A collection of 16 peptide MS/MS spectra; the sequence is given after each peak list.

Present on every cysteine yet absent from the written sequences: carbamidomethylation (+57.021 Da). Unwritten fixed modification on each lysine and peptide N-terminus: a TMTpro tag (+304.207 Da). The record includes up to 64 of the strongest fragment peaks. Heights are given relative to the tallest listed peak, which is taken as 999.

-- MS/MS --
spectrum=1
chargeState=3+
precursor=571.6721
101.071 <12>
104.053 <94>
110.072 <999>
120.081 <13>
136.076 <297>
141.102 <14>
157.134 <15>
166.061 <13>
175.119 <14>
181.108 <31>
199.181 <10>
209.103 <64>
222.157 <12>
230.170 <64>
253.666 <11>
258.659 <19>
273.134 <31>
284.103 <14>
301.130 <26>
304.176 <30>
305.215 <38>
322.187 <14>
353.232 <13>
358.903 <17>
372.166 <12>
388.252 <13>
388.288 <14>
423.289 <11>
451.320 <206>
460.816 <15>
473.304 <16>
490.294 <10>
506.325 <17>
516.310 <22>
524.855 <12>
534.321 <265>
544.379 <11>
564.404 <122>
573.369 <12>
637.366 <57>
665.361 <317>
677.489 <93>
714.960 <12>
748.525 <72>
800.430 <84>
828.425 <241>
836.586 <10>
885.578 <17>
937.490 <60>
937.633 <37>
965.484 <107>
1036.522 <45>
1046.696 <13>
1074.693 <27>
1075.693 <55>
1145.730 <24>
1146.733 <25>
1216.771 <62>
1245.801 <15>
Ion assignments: imm Q 101.071, imm M 104.053, imm H 110.072, imm Y 136.076, int. HA-28 181.108, int. HA 209.103, int. YH-28 273.134, int. YH 301.130, tag ion 305.215, int. HAL 322.187, int. YHA 372.166, y1 451.320, a2 506.325, b2-18 516.310, b2 534.321, y2 564.404, a3 637.366, b3 665.361, y3 677.489, y4 748.525, a4 800.430, b4 828.425, y5 885.578, a5 937.490, b5 965.484, b6 1036.522
Peptide: TQMYHALLK, 99%
Precursor mass error: +0.2 ppm | Protein: Aldehyde oxidase (AOX1, Q06278) | Taxon: Homo sapiens

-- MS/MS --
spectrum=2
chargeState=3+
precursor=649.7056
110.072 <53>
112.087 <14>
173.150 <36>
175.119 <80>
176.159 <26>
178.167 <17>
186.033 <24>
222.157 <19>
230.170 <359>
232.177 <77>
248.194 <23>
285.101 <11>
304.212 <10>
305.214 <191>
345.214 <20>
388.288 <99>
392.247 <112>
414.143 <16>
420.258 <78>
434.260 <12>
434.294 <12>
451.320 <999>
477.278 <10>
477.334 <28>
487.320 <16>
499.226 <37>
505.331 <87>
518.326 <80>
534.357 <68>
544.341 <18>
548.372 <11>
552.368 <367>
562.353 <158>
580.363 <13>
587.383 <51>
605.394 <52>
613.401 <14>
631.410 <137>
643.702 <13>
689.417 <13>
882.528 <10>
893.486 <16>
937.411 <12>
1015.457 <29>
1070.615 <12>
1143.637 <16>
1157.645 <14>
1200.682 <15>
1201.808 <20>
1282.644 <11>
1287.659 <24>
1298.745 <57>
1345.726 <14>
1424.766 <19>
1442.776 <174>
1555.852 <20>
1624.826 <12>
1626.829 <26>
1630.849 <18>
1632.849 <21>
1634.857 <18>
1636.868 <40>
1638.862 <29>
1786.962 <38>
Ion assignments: imm R-17 112.087, y1 175.119, y2^2 304.212, tag ion 305.214, b1 392.247, a2 477.334, b2-18 487.320, b2 505.331, precursor-18^3 643.702, b4 689.417, y5 882.528, y7 1070.615, y8 1157.645, y10 1345.726, y11-18 1424.766, y11 1442.776, y12 1555.852
Peptide: SLPSTSSTSSTKR, 99%
Precursor mass error: +1.0 ppm | Protein: Nuclear factor 1 A-type (NFIA, Q12857) | Taxon: Homo sapiens

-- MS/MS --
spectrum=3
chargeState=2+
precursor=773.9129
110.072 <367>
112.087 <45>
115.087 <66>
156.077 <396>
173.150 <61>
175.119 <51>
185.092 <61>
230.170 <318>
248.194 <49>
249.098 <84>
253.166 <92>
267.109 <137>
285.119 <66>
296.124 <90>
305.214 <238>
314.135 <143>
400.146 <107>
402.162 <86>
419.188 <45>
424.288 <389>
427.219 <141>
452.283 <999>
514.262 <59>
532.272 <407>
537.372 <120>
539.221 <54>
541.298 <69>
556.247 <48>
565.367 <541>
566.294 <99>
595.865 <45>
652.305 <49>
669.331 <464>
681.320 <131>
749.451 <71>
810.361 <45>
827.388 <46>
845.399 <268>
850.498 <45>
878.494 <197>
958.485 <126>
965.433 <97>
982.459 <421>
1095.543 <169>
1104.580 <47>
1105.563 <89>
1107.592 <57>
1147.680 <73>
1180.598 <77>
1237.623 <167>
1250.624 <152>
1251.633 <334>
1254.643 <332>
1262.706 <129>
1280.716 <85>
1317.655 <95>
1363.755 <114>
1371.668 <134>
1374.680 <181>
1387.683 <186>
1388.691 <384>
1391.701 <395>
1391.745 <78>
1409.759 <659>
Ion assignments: imm H 110.072, imm R-17 112.087, y1 156.077, int. PS 185.092, y2-18 267.109, y2 285.119, int. PSE-18 296.124, tag ion 305.214, int. PSE 314.135, y3 400.146, a1 424.288, int. LPSE 427.219, b1 452.283, int. ELRD 514.262, a2 537.372, y4-17 539.221, y4 556.247, b2 565.367, y5-17 652.305, y5 669.331, b4 749.451, a5 850.498, b5 878.494, y8-17 965.433, y8 982.459, y9 1095.543, b7 1147.680, b8 1262.706, a9 1363.755, b9 1391.745
Peptide: FLPSELRDEH, 99%
Precursor mass error: +0.0 ppm | Protein: Talin-1 (TLN1, Q9Y490) | Taxon: Homo sapiens

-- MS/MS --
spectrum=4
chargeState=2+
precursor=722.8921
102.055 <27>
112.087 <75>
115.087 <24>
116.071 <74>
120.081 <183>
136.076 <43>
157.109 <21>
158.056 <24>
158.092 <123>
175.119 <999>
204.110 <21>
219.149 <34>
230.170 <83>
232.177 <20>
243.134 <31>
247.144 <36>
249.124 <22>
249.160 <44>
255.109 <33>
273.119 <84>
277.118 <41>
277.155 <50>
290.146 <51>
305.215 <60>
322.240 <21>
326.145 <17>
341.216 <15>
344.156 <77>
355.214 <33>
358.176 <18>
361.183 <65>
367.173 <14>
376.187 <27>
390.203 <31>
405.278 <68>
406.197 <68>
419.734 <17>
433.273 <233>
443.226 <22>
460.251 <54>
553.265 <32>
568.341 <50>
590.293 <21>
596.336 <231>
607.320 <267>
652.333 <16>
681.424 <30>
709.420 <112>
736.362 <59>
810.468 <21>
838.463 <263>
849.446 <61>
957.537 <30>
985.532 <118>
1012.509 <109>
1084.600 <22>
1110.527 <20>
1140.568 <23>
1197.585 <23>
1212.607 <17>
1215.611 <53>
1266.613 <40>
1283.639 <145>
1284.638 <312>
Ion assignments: imm E 102.055, imm R-17 112.087, imm F 120.081, imm Y 136.076, y1-18 157.109, y1-17 158.092, y1 175.119, int. FV-28 219.149, int. IE 243.134, int. FV 247.144, int. EF-28 249.124, int. YI-28 249.160, y2-17 273.119, int. EF 277.118, int. YI 277.155, y2 290.146, tag ion 305.215, y3-17 344.156, int. EFV-18 358.176, y3 361.183, int. EFV 376.187, int. IEF 390.203, a1 405.278, int. YIE 406.197, b1 433.273, y4-17 443.226, y4 460.251, int. YIEF 553.265, a2 568.341, y5-17 590.293, b2 596.336, y5 607.320, a3 681.424, b3 709.420, y6 736.362, a4 810.468, b4 838.463, y7 849.446, a5 957.537, b5 985.532, y8 1012.509, b6 1084.600
Peptide: QYIEFVADR, 99%
Precursor mass error: +1.0 ppm

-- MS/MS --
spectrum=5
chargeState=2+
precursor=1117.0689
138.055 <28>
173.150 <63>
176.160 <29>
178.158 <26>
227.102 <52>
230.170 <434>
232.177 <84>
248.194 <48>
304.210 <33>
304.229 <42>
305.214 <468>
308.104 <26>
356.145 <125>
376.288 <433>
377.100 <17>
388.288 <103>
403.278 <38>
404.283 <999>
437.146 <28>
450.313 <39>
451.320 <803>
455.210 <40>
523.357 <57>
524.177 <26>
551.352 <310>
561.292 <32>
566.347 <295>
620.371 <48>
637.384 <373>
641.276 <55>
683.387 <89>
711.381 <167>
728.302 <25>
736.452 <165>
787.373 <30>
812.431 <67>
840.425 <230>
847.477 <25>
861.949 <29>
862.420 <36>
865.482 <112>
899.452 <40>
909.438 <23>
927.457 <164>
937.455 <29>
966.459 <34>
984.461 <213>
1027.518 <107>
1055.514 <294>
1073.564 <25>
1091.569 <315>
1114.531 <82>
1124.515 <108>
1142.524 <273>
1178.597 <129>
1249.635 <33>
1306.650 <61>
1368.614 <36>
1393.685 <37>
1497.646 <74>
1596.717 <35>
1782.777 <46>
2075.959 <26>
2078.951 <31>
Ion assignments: int. PE 227.102, tag ion 305.214, int. FC 308.104, int. PEE 356.145, a1 376.288, b1 404.283, int. FCE 437.146, y1 451.320, int. PEEV 455.210, a2 523.357, int. FCES 524.177, b2 551.352, y2 566.347, y3 637.384, int. PEEVAD 641.276, a3 683.387, b3 711.381, y4 736.452, a4 812.431, b4 840.425, y5-18 847.477, b5-18 909.438, b5 927.457, b6-18 966.459, a7 1027.518, b7 1055.514
Peptide: VFCESGASPEEVADK, 99%
Precursor mass error: +0.1 ppm | Protein: Threonine synthase-like 1 (THNSL1, Q8IYQ7) | Taxon: Homo sapiens

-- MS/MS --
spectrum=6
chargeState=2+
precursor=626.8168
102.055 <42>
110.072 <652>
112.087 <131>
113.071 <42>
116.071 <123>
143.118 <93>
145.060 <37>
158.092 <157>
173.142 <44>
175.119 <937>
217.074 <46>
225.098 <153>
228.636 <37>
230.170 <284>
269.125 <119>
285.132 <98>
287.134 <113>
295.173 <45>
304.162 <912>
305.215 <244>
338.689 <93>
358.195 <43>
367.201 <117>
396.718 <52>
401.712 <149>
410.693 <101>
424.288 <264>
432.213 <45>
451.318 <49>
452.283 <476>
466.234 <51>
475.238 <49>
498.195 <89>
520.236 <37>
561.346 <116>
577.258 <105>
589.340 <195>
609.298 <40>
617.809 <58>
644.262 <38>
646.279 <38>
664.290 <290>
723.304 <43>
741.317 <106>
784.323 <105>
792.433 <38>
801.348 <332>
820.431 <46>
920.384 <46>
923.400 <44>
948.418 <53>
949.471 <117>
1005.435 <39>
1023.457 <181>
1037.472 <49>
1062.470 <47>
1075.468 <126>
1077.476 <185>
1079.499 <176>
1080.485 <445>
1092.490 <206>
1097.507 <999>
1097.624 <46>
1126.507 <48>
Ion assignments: imm E 102.055, imm H 110.072, imm R-17 112.087, int. SG 145.060, y1-17 158.092, y1 175.119, int. HS 225.098, y2-17 287.134, y2 304.162, tag ion 305.215, b4-18^2 358.195, b4^2 367.201, b5-18^2 401.712, a1 424.288, b1 452.283, b6-18^2 466.234, b6^2 475.238, y4 520.236, a2 561.346, y5 577.258, b2 589.340, precursor-18^2 617.809, y6-18 646.279, y6 664.290, y7-17 784.323, a5 792.433, y7 801.348, b5 820.431, b6 949.471
Peptide: FHSGSEER, 99%
Precursor mass error: +1.7 ppm | Protein: Transient receptor potential cation channel subfamily M member 7 (TRPM7, Q96QT4) | Taxon: Homo sapiens

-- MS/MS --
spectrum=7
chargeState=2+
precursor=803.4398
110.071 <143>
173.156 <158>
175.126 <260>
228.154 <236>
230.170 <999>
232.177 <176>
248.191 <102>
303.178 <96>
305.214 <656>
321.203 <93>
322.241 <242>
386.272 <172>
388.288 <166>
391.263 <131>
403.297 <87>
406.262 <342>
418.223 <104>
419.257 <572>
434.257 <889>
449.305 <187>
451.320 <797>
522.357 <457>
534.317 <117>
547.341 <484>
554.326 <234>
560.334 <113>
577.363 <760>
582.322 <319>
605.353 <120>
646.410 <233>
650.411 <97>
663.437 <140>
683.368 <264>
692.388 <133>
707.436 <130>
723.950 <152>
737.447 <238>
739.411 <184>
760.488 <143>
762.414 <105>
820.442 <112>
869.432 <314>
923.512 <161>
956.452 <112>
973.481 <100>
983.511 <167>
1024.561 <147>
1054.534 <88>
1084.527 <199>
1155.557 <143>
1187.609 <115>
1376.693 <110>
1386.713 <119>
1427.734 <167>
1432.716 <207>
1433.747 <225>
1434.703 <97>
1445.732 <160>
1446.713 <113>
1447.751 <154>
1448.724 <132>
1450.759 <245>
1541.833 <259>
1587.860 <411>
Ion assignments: tag ion 305.214, a1 391.263, b1 419.257, y1 451.320, y2 522.357, a2 554.326, b2 582.322, y3 650.411, b3 683.368, y4 737.447, b5 869.432, y6 923.512, y7 1024.561, b7 1084.527, b8 1155.557
Peptide: NYTGESQAK, 99%
Precursor mass error: -0.3 ppm | Protein: Coiled-coil domain-containing protein 117 (CCDC117, Q8IWD4) | Taxon: Homo sapiens

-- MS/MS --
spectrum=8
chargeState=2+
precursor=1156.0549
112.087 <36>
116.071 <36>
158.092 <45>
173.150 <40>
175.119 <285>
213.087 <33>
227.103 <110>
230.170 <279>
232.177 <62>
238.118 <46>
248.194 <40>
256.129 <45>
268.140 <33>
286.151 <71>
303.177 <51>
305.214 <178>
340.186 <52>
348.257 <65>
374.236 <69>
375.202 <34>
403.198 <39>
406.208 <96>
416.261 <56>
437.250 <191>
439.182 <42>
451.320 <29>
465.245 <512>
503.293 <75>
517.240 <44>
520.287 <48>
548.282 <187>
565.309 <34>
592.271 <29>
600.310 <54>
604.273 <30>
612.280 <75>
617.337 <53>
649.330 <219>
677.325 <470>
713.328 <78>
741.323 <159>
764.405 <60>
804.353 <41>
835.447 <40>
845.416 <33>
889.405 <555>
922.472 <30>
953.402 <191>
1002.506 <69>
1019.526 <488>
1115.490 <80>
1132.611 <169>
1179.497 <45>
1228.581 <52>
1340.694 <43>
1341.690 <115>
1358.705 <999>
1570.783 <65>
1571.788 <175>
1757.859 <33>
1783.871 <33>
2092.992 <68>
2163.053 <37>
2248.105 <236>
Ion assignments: imm R-17 112.087, y1-17 158.092, y1 175.119, int. PD 213.087, int. EP 227.103, int. PSA-18 238.118, int. PSA 256.129, y2-17 286.151, y2 303.177, tag ion 305.214, int. PEI 340.186, int. PSAF 403.198, y3 416.261, a1 437.250, int. EPDP 439.182, b1 465.245, y4 503.293, int. PSAFN 517.240, b2-64 548.282, y5-17 600.310, int. PSAFNS 604.273, b2 612.280, y5 617.337, b3-64 677.325, a3 713.328, b3 741.323, y6 764.405, y7 835.447, b5-64 889.405, y8 922.472, b5 953.402, y9-17 1002.506, y9 1019.526, y10 1132.611, b7 1179.497, b8-64 1228.581, y12-18 1340.694, y12-17 1341.690, y12 1358.705, y14 1570.783
Peptide: CM[Oxidation]EPDPEIPSAFNSLQR, 99%
Precursor mass error: +0.3 ppm | Protein: ADP-ribosylhydrolase ARH3 (ADPRS, Q9NX46) | Taxon: Homo sapiens

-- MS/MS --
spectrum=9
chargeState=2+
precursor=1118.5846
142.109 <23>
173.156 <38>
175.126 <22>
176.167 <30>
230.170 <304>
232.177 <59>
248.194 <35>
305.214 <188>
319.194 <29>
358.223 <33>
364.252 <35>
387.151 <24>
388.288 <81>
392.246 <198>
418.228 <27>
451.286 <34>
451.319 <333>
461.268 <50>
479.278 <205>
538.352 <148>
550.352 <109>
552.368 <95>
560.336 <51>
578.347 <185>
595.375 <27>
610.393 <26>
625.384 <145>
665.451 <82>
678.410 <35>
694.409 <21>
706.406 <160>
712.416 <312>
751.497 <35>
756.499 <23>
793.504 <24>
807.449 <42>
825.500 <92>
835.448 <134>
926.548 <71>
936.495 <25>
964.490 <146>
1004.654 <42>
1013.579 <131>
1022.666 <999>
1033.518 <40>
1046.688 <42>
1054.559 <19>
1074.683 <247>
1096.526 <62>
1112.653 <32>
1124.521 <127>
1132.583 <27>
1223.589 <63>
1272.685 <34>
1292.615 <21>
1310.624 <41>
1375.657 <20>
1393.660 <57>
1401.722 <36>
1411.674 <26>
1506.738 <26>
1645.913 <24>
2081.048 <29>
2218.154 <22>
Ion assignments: tag ion 305.214, a1 364.252, int. QEE 387.151, b1 392.246, a2 451.286, y1 451.319, b2-18 461.268, b2 479.278, y2 538.352, a3 550.352, b3-18 560.336, b3 578.347, y3 625.384, a4 678.410, y4-18 694.409, b4 706.406, y4 712.416, a5 807.449, y5 825.500, b5 835.448, y6 926.548, a6 936.495, b6 964.490, y7 1013.579, a7 1096.526, y8 1112.653, b7 1124.521, b8 1223.589, y9 1272.685, b9-18 1292.615, b9 1310.624, b10-18 1393.660, y10 1401.722, b10 1411.674, b11-18 1506.738
Peptide: SSVQEECVSTISSSK, 99%
Precursor mass error: -0.1 ppm | Protein: tRNA methyltransferase 10 homolog C (TRMT10C, Q7L0Y3) | Taxon: Homo sapiens

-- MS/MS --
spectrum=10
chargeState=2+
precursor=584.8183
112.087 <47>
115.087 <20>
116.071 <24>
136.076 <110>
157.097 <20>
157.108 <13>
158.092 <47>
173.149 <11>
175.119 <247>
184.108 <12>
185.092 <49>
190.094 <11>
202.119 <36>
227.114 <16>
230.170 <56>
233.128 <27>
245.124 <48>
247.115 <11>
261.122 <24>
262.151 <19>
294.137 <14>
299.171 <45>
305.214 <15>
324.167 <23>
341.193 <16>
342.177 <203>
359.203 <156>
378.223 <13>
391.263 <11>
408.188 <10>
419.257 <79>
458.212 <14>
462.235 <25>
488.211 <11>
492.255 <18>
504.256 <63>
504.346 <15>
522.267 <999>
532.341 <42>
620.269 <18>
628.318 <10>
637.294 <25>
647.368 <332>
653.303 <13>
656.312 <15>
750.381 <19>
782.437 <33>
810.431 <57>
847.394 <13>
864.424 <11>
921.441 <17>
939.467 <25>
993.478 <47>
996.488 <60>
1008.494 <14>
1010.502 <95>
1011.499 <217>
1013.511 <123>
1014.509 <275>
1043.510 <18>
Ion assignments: imm R-17 112.087, imm Y 136.076, int. PS-28 157.097, y1-18 157.108, y1-17 158.092, y1 175.119, int. PS 185.092, int. YP-28 233.128, y2-17 245.124, int. YP 261.122, y2 262.151, tag ion 305.214, y3-18 341.193, y3-17 342.177, y3 359.203, a1 391.263, b1 419.257, y4-18 504.256, a2 504.346, y4 522.267, b2 532.341, y5-17 620.269, y5 637.294, b3 647.368, y6 750.381, a4 782.437, b4 810.431
Peptide: NLDYPSR, 99%
Precursor mass error: +1.0 ppm | Protein: Periplakin (PPL, O60437) | Taxon: Homo sapiens

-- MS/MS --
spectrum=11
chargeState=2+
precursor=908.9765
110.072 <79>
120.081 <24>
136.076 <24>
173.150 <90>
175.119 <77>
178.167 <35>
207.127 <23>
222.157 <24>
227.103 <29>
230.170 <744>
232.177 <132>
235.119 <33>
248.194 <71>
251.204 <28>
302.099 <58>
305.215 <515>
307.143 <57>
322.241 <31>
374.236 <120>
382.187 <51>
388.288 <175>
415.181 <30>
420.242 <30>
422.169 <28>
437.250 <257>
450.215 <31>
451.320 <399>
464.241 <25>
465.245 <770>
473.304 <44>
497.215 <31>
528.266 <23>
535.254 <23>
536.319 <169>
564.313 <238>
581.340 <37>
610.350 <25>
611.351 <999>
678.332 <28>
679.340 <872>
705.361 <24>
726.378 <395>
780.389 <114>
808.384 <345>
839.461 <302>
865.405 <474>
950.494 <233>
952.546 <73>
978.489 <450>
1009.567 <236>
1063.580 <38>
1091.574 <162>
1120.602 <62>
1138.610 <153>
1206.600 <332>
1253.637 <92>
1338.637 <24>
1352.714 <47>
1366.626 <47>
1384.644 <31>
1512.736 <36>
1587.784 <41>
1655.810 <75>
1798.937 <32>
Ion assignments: int. DEG 302.099, tag ion 305.215, int. DEGL 415.181, a1 437.250, y1 451.320, b1 465.245, a2 536.319, b2 564.313, y2 611.351, b3 679.340, y3 726.378, a4 780.389, b4 808.384, y4 839.461, b5 865.405, a6 950.494, y5 952.546, b6 978.489, y6 1009.567, a7 1063.580, b7 1091.574, y7-18 1120.602, y7 1138.610, b8 1206.600, y8 1253.637, a9 1338.637, y9 1352.714, b9 1366.626
Peptide: CVDEGLLDCK, 99%
Precursor mass error: +1.6 ppm | Protein: Guanidino acid hydrolase, mitochondrial (AGMAT, Q9BSE5) | Taxon: Homo sapiens

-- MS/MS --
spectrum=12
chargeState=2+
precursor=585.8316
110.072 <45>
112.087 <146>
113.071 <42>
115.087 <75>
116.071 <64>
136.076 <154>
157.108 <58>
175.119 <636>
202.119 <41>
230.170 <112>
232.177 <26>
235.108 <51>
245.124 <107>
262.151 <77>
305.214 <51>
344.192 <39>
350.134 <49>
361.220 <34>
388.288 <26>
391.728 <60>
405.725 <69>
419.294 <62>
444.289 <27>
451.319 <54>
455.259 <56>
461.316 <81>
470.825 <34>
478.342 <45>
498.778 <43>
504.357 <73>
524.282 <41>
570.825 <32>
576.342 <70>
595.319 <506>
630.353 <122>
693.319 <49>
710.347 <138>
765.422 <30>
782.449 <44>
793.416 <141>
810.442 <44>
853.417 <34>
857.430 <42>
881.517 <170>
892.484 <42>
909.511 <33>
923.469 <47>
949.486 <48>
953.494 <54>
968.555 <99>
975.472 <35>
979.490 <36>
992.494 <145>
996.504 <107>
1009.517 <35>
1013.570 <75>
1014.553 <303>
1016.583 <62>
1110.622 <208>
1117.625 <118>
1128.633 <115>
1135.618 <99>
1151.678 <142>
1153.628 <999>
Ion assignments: imm R-17 112.087, imm Y 136.076, y1-18 157.108, y1 175.119, y2-17 245.124, y2 262.151, tag ion 305.214, y3-17 344.192, int. DAY 350.134, y3 361.220, b4^2 405.725, b5^2 455.259, b1 461.316, b6^2 498.778, y4 524.282, b2 576.342, y5 595.319, b3-17 630.353, y6-17 693.319, y6 710.347, a4 782.449, b4-17 793.416, b4 810.442, a5 881.517, b5-17 892.484, b5 909.511
Peptide: RDAYVSR, 99%
Precursor mass error: +0.8 ppm | Protein: Glutathione reductase, mitochondrial (GSR, P00390) | Taxon: Homo sapiens

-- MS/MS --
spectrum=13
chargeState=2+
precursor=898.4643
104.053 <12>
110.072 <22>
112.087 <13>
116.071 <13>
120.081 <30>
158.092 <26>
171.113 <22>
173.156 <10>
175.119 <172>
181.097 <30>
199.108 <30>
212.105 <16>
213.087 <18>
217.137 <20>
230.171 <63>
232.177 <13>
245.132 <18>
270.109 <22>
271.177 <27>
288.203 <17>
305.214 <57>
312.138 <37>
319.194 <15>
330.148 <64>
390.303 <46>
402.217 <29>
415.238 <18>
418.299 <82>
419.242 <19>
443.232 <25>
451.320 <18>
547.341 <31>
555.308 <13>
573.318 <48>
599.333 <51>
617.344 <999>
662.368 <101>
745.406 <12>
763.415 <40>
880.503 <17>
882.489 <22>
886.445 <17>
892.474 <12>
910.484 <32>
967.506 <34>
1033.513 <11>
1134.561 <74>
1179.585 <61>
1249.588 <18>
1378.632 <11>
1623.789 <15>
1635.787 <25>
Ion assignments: imm M 104.053, imm R-17 112.087, imm F 120.081, y1-17 158.092, int. PT-28 171.113, y1 175.119, int. PT-18 181.097, int. PT 199.108, int. PD 213.087, int. MI-28 217.137, int. MI 245.132, int. GPD 270.109, y2-17 271.177, y2 288.203, tag ion 305.214, int. PTM-18 312.138, int. PTM 330.148, a1 390.303, y3-17 402.217, b1 418.299, y3 419.242, int. PTMI 443.232, b2 547.341, y5-18 599.333, y5 617.344, b3 662.368, b4-18 745.406, b4 763.415, a5 882.489, y8 886.445, b5-18 892.474, b5 910.484, b6 967.506, y9 1033.513, y10 1134.561, b8 1179.585, y11 1249.588, y12 1378.632
Peptide: LEDTFGPDPTMIR, 99%
Precursor mass error: -0.3 ppm | Protein: CCN family member 2 (CCN2, P29279) | Taxon: Homo sapiens

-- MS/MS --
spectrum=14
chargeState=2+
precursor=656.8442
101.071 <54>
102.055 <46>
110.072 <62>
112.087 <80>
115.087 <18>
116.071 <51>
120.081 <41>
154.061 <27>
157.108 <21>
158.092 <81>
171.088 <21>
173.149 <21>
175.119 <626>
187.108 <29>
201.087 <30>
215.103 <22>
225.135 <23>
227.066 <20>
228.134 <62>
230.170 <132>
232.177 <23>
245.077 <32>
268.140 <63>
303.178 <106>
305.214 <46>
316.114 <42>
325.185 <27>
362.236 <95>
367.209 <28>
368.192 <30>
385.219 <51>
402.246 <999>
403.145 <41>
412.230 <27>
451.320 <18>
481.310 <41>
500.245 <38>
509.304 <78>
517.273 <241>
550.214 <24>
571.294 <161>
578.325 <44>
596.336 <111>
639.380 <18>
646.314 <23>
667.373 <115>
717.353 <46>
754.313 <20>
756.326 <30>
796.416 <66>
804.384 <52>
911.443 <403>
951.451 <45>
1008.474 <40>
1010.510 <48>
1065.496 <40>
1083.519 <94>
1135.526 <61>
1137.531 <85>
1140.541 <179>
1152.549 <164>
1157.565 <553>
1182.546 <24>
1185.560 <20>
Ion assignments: imm Q 101.071, imm E 102.055, imm R-17 112.087, imm F 120.081, y1-18 157.108, y1-17 158.092, y1 175.119, int. DV-28 187.108, int. AE 201.087, int. DV 215.103, int. ED-18 227.066, int. VQ 228.134, int. ED 245.077, y2 303.178, tag ion 305.214, int. AED 316.114, b1 362.236, y3-17 385.219, y3 402.246, int. SAED 403.145, a2 481.310, y4-17 500.245, b2 509.304, y4 517.273, b3-18 578.325, b3 596.336, a4 639.380, y5 646.314, b4 667.373, y6 717.353, b5 796.416, y7 804.384, b6 911.443, y8 951.451, b7 1010.510
Peptide: GFSAEDVQR, 99%
Precursor mass error: -0.4 ppm | Protein: tRNA 2'-phosphotransferase 1 (TRPT1, Q86TN4) | Taxon: Homo sapiens

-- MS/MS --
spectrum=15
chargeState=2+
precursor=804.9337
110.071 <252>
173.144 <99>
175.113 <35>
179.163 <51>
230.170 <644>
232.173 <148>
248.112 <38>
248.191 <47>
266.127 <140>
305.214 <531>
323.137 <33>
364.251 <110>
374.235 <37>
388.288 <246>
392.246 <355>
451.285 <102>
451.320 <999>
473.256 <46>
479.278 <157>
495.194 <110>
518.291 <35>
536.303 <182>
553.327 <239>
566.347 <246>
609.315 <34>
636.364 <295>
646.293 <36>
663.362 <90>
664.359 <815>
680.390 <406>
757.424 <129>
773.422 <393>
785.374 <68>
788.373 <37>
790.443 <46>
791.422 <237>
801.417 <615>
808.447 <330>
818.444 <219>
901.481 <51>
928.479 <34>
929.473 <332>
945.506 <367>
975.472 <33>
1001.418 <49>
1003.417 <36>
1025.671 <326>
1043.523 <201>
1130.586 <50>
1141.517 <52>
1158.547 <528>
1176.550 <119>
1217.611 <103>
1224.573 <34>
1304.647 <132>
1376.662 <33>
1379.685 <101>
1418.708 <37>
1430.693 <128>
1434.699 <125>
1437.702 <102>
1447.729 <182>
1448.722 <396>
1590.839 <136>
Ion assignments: imm H 110.071, int. QH 266.127, tag ion 305.214, a1 364.251, b1 392.246, a2 451.285, y1 451.320, y5^2 473.256, b2 479.278, int. HQND 495.194, b3-18 518.291, b3 536.303, y2 566.347, y8^2 609.315, a4 636.364, y3-17 663.362, b4 664.359, y3 680.390, a5 773.422, y4-18 790.443, y4-17 791.422, b5 801.417, y4 808.447, a6 901.481, y5-17 928.479, b6 929.473, y5 945.506, b7 1043.523, y7 1130.586, b8-17 1141.517, b8 1158.547, y8 1217.611
Peptide: SSGQHQNDK, 99%
Precursor mass error: +1.0 ppm | Protein: Basigin (BSG, P35613) | Taxon: Homo sapiens

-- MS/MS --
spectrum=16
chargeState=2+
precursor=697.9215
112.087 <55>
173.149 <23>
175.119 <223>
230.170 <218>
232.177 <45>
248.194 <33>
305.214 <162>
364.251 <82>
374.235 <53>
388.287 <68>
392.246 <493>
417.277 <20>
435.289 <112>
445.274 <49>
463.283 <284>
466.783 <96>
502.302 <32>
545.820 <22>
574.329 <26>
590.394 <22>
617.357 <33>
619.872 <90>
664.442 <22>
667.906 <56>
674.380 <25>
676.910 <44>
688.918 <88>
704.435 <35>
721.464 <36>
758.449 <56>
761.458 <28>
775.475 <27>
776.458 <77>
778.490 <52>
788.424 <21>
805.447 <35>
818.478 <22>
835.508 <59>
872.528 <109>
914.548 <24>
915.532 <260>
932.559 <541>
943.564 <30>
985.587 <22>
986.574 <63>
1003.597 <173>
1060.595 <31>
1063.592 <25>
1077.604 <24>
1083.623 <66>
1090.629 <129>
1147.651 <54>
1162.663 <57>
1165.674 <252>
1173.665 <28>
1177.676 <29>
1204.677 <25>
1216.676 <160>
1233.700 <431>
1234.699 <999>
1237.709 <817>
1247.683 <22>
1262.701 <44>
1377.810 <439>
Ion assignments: imm R-17 112.087, y1 175.119, tag ion 305.214, a1 364.251, b1 392.246, a2 435.289, b2-18 445.274, b2 463.283, y7^2 466.783, y8^2 502.302, y2-17 590.394, b4 617.357, y3 664.442, b5 674.380, precursor-18^2 688.918, y4-17 704.435, y4 721.464, int. PGGGGK 758.449, y5-17 761.458, y5 778.490, b7 788.424, y6-17 818.478, y6 835.508, y7-17 915.532, y7 932.559, y8-17 986.574, y8 1003.597
Peptide: SAPGGGGKR, 99%
Precursor mass error: -0.2 ppm | Protein: LIM and SH3 domain protein 1 (LASP1, Q14847) | Taxon: Homo sapiens

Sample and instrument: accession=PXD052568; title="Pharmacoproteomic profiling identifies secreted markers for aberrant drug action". Sample: Homo sapiens. The study profiled the effects of 46 drugs and 8 tool compounds with different levels of liver-injury concern on the secretome of HepaRG hepatocyte-like cells, using TMT-based proteomics. Intracellular thermal proteome profiling was used to link dysregulated mechanisms to extracellular markers. The peptides result from digestion with trypsin.